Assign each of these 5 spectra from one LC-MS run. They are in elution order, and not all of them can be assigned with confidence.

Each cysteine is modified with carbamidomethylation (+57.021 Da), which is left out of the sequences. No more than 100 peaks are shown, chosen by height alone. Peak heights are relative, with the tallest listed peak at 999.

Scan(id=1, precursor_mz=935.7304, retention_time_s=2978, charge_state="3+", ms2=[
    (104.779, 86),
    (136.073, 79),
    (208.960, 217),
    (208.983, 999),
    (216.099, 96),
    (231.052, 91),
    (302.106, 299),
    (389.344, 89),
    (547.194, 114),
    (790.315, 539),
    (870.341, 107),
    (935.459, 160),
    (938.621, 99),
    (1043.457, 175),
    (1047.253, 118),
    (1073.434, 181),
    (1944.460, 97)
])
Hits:
1. DSSQEIYQN[Deamidated]GCVHNEPGVPCDENR [very weak]
2. DSSQEIYQNGCVHNEPGVPCDENR isolated at M+1 [very weak]
3. DSSQEIYQNGCVHN[Deamidated]EPGVPCDENR [very weak]
The extra dalton could be deamidation or an isotope peak.
Precursor neutral mass: 2804.169 Da
Explained peaks for the first candidate: [(790.315, "y6"), (1073.434, "y18^2+"), (1043.457, "y9"), (547.194, "b5"), (136.073, "Y immonium")]

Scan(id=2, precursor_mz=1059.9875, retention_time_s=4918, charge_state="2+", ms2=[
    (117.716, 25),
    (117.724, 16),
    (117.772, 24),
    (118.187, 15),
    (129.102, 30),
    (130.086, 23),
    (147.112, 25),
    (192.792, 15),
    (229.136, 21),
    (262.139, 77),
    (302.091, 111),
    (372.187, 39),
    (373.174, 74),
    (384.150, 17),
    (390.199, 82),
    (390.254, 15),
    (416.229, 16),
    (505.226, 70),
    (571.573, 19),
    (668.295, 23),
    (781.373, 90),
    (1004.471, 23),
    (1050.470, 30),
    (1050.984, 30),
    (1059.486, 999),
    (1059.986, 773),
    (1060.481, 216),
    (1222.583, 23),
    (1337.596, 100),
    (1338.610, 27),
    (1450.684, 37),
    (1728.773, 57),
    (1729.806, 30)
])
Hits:
1. SSSSAAEIRDAFDLYDQDK isolated at M+1 [strong]
Modified residues: none
Chemical formula: C89H136N24O36
Theoretical neutral mass: 2116.9549 Da
Precursor neutral mass: 2117.960 Da (M+1 peak)
Explained peaks: [(1059.486, "precursor^2+"), (1059.986, "precursor^2+ 13C"), (1060.481, "precursor^2+ 13C2"), (1337.596, "b13"), (781.373, "y6"), (390.199, "y3"), (262.139, "y2"), (373.174, "y3-NH3"), (505.226, "y4"), (1728.773, "b16"), (372.187, "y3-H2O"), (1450.684, "b14"), (129.102, "y1-H2O"), (1050.984, "precursor-NH3^2+"), (1050.470, "precursor-H2O^2+"), (1338.610, "b13 13C"), (147.112, "y1"), (1004.471, "b10"), (130.086, "y1-NH3"), (1222.583, "b12"), (668.295, "y5")]

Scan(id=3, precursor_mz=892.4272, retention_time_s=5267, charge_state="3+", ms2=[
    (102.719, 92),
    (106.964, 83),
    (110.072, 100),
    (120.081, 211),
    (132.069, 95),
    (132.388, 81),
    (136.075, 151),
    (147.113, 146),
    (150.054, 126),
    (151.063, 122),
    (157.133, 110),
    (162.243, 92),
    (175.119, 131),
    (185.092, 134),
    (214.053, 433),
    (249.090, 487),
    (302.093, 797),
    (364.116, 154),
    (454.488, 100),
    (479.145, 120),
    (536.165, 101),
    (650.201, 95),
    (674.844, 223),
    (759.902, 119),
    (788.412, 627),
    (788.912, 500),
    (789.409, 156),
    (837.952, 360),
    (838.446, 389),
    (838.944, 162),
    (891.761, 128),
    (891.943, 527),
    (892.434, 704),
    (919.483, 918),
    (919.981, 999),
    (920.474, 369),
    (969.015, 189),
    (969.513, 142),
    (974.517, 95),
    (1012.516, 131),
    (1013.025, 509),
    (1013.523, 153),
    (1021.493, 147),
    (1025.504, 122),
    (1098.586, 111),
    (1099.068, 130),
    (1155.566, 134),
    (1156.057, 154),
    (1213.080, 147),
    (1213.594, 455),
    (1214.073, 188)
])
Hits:
1. TM[Oxidation]DDGNSVYVGGLPYDITEEAVRR isolated at M+2 [very strong]
Modified residues: oxidation on M2
Chemical formula: C113H177N31O42S
Theoretical neutral mass: 2672.2388 Da
Precursor neutral mass: 2674.260 Da (M+2 peak)
Explained peaks: [(919.981, "y16^2+ 13C"), (919.483, "y16^2+"), (788.412, "y14^2+"), (1013.025, "y18^2+ 13C"), (788.912, "y14^2+ 13C"), (249.090, "b2"), (920.474, "y16^2+ 13C2"), (837.952, "y15^2+"), (674.844, "y11^2+"), (969.015, "y17^2+"), (789.409, "y14^2+ 13C2"), (364.116, "b3"), (1156.057, "y21^2+ 13C"), (1013.523, "y18^2+ 13C2"), (136.075, "Y immonium"), (1213.080, "y22^2+"), (969.513, "y17^2+ 13C"), (185.092, "b2-CH4SO"), (1155.566, "y21^2+"), (1012.516, "y18^2+"), (175.119, "y1"), (479.145, "b4"), (759.902, "y13^2+"), (536.165, "b5"), (650.201, "b6")]

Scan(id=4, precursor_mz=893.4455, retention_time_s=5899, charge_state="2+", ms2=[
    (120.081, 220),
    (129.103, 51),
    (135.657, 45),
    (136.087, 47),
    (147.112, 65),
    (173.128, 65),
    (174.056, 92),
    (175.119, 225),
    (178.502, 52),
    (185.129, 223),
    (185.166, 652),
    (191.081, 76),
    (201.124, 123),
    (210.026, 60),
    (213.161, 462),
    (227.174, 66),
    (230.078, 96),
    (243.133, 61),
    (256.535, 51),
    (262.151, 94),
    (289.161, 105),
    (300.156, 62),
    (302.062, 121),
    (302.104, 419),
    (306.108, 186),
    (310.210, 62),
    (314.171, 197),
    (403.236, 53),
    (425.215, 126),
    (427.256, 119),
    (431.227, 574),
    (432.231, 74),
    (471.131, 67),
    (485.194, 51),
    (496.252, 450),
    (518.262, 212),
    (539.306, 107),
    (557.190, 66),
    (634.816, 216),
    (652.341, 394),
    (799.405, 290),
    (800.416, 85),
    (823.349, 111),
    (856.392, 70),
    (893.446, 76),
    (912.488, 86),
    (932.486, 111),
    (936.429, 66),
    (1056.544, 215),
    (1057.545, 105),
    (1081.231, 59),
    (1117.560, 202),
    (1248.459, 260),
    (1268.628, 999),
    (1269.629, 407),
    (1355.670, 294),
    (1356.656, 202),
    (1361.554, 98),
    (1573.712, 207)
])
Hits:
1. VIW[Dioxidation]SPDGSLFGVAYSR [strong]
Modified residues: dioxidation on W3
Chemical formula: C82H120N20O25
Theoretical neutral mass: 1784.8733 Da
Precursor neutral mass: 1784.876 Da
Explained peaks: [(1268.628, "y12"), (185.166, "a2"), (431.227, "b3"), (213.161, "b2"), (496.252, "y4"), (1269.629, "y12 13C"), (652.341, "y6"), (1355.670, "y13"), (799.405, "y7"), (175.119, "y1"), (120.081, "F immonium"), (634.816, "y12^2+"), (1056.544, "y10"), (518.262, "b4"), (1573.712, "y14"), (306.108, "internal W[Dioxidation]S"), (425.215, "y3"), (201.124, "internal SL"), (1057.545, "y10 13C"), (262.151, "y2"), (912.488, "y8"), (800.416, "y7 13C"), (893.446, "precursor^2+"), (432.231, "b3 13C"), (856.392, "b8-H2O"), (173.128, "internal SL-CO"), (403.236, "a3")]

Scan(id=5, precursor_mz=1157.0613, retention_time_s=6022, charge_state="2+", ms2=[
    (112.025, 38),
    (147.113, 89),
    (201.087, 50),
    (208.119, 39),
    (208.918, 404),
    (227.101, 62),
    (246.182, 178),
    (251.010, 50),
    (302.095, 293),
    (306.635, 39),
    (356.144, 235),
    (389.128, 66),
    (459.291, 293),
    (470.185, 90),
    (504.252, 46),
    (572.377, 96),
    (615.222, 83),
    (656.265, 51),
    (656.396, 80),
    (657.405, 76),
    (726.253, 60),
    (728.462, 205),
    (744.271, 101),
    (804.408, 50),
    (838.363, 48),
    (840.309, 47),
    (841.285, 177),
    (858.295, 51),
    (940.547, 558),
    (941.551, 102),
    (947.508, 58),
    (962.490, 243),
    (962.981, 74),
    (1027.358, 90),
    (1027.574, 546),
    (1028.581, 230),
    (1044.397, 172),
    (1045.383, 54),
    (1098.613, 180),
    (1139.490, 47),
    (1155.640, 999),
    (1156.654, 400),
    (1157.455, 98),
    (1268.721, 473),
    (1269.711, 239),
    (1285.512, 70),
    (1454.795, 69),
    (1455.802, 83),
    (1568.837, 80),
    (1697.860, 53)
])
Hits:
1. N[Deamidated]GESPEENWLGASPDGVINVVK isolated at M+1 [strong]
Modified residues: deamidation on N1
Chemical formula: C100H154N26O37
Theoretical neutral mass: 2311.0968 Da
Precursor neutral mass: 2312.108 Da (M+1 peak)
Explained peaks: [(940.547, "y9"), (1027.574, "y10"), (1268.721, "y13"), (459.291, "y4"), (302.095, "b3"), (962.490, "y18^2+"), (356.144, "internal PEE"), (1028.581, "y10 13C"), (728.462, "y7"), (1098.613, "y11"), (246.182, "y2"), (841.285, "b8-NH3"), (1044.397, "b9"), (941.551, "y9 13C"), (744.271, "b7"), (572.377, "y5"), (470.185, "internal PEEN"), (1027.358, "b9-NH3"), (147.113, "y1"), (1455.802, "y14 13C"), (615.222, "b6"), (1568.837, "y15"), (1285.512, "b12"), (1454.795, "y14"), (389.128, "b4"), (227.101, "internal PE"), (726.253, "b7-H2O"), (1697.860, "y16"), (858.295, "b8"), (656.265, "internal PEENW"), (840.309, "b8-H2O")]

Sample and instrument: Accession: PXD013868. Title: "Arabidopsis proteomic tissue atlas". The sample is from Arabidopsis thaliana. The sample: strain: Columbia-0; genotype: wild type. Proteolysis: trypsin. Setup: Q Exactive HF, HCD.